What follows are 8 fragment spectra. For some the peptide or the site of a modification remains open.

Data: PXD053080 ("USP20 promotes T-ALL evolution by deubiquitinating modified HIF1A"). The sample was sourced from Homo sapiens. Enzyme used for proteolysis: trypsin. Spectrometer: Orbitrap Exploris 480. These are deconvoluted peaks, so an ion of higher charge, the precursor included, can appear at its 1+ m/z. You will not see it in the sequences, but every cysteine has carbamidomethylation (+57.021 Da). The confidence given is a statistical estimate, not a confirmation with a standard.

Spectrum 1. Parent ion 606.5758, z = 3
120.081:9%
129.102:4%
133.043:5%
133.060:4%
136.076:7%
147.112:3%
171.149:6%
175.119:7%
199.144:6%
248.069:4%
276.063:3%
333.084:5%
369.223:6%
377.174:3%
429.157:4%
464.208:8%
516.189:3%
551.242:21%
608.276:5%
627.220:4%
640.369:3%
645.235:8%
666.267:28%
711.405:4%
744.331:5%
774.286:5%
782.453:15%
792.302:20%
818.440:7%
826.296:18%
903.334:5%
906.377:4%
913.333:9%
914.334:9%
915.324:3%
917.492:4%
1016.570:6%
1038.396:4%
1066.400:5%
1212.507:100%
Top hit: SPSEDEFLSCDSSSDR, probability 99%
Elemental formula: C71H108N20O34S; Calculated monoisotopic mass: 1816.7058 Da; Measured neutral mass: 1816.706 Da
Assigned peaks: 666.267 is y(6); 551.242 is y(5); 792.302 is b(7); 826.296 is y(7); 914.334 is y(8) M+1; 913.333 is y(8); 120.081 is imm F; 645.235 is b(6); 464.208 is y(4); 175.119 is y(1); 133.043 is imm C(cam); 774.286 is b(7)-18; 429.157 is internal-PSED; 627.220 is b(6)-18; 516.189 is b(5); 377.174 is y(3)

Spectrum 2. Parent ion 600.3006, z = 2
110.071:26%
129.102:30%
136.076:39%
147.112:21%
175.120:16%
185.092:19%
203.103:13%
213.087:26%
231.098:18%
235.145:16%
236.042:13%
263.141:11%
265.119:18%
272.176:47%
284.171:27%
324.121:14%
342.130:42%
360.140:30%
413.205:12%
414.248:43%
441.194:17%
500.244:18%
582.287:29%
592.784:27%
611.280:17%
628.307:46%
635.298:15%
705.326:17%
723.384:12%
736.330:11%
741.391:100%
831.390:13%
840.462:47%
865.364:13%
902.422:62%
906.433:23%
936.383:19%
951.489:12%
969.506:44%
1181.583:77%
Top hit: ETEVLQTDHK, probability 99%
Elemental formula: C50H82N14O20; Calculated monoisotopic mass: 1198.5830 Da; Measured neutral mass: 1198.587 Da
Assigned peaks: 741.391 is y(6); 840.462 is y(7); 628.307 is y(5); 969.506 is y(8); 342.130 is b(3)-18; 360.140 is b(3); 129.102 is y(1)-18; 284.171 is y(2); 213.087 is b(2)-18; 110.071 is imm H; 147.112 is y(1); 231.098 is b(2); 500.244 is y(4); 441.194 is b(4)-18; 611.280 is y(5)-17; 203.103 is a(2); 951.489 is y(8)-18; 723.384 is y(6)-18

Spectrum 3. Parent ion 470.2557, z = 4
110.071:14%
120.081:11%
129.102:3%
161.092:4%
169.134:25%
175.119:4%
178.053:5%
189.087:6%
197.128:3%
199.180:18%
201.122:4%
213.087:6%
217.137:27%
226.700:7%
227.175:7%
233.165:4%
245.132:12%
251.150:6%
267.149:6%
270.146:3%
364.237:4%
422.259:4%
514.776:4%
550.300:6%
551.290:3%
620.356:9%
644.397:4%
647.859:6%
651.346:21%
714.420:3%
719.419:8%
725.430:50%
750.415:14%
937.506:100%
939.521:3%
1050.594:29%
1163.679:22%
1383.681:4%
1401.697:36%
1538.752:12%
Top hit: ILLHPSTEHMVAQVFR, probability 90%
Elemental formula: C85H136N24O22S; Calculated monoisotopic mass: 1876.9982 Da; Measured neutral mass: 1876.994 Da
Assigned peaks: 1401.697 is y(12); 199.180 is a(2); 110.071 is imm H; 1538.752 is y(13); 120.081 is imm F; 620.356 is y(5); 719.419 is y(6); 227.175 is b(2); 1383.681 is y(12)-18; 175.119 is y(1); 364.237 is internal-LLH; 514.776 is b(9)^2; 551.290 is y(14)^3

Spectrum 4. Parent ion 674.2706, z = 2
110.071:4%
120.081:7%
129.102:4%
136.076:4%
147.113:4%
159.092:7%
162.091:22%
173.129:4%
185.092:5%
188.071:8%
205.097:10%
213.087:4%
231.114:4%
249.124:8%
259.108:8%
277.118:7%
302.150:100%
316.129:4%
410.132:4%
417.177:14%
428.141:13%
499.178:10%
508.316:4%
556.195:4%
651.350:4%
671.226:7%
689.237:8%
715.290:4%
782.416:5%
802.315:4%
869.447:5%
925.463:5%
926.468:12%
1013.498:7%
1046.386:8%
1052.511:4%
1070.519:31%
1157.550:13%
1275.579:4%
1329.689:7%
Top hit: ESDGGAGDLEDPW, probability 90%
Elemental formula: C56H78N14O25; Calculated monoisotopic mass: 1346.5263 Da; Measured neutral mass: 1346.527 Da
Assigned peaks: 302.150 is y(2); 417.177 is y(3); 428.141 is b(5)-18; 205.097 is y(1); 499.178 is b(6)-18; 689.237 is b(8); 1046.386 is b(11); 671.226 is b(8)-18; 159.092 is imm W; 185.092 is internal-DP-28; 213.087 is internal-DP; 556.195 is b(7)-18; 802.315 is b(9)

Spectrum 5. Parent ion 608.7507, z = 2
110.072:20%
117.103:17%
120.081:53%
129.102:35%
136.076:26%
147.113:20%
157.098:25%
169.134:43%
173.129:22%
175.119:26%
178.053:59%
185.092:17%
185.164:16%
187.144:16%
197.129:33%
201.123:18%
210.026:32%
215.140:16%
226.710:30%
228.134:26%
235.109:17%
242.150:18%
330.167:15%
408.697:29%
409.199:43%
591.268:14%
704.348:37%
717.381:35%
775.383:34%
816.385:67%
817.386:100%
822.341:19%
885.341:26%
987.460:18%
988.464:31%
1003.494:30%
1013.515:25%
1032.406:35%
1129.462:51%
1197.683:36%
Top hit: SPFDCSNFDK, probability 90%
Elemental formula: C52H73N13O19S; Calculated monoisotopic mass: 1215.4866 Da; Measured neutral mass: 1215.487 Da
Assigned peaks: 120.081 is imm F; 1129.462 is y(9); 1032.406 is y(8); 129.102 is y(1)-18; 885.341 is y(7); 157.098 is a(2); 147.113 is y(1); 185.092 is b(2)

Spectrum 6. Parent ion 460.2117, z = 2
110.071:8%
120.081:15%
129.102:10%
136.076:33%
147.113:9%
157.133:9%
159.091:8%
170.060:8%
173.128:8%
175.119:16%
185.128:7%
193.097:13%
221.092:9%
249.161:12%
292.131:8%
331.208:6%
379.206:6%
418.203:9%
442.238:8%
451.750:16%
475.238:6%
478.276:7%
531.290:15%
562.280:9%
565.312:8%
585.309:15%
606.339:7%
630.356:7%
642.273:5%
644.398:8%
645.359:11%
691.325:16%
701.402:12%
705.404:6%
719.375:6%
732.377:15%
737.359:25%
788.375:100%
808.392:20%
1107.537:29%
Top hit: MPEMHFK, probability 80%; or other, probability 20%
Measured neutral mass: 918.409 Da
Assigned peaks: 788.375 is y(6); 691.325 is y(5); 120.081 is imm F; 129.102 is y(1)-18; 562.280 is y(4); 147.113 is y(1); 110.071 is imm H; 642.273 is internal-PEMHF

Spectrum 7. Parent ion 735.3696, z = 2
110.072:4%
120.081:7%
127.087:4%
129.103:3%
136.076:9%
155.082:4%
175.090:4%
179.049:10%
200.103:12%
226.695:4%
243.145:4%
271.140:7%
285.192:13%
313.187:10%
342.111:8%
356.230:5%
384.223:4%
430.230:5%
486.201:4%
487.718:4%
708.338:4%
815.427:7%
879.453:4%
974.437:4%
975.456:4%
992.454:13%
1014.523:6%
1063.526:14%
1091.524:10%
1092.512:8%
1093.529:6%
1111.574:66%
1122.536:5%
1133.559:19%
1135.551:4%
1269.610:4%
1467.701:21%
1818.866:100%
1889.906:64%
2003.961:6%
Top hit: unidentified
Measured neutral mass: 1468.725 Da

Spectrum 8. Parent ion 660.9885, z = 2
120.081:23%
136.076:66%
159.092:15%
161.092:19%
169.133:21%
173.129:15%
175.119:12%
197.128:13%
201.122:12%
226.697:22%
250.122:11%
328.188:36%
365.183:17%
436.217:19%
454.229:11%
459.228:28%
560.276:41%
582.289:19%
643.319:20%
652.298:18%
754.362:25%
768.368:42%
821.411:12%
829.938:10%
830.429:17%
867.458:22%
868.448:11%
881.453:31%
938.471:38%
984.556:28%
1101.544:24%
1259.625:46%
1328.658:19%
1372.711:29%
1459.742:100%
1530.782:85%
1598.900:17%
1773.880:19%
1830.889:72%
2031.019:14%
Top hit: none found
Measured neutral mass: 1319.962 Da